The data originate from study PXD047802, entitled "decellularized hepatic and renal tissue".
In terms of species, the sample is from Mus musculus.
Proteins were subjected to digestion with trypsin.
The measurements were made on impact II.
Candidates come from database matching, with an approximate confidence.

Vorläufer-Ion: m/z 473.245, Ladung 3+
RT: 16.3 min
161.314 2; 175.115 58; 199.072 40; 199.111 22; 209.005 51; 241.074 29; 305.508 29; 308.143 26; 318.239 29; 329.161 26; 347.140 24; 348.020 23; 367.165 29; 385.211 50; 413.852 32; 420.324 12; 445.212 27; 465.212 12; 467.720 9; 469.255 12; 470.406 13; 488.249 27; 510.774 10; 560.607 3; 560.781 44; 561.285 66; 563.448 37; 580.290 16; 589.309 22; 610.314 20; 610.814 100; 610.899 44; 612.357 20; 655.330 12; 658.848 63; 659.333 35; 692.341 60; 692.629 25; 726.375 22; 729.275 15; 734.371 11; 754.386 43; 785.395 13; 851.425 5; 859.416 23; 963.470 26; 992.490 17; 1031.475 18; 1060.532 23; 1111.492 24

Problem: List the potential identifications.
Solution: TPVSQGRPEQYR [firm]

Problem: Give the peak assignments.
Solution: 658.848 is y11^2+ | 692.341 is y5 | 175.115 is y1 | 385.211 is b4 | 560.781 is y9^2+ | 199.111 is b2 | 610.314 is y10^2+

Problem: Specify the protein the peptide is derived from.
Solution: Tubulointerstitial nephritis antigen-like (Tinagl1, Q99JR5), residues 383 to 394.

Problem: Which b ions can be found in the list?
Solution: b2 and b4.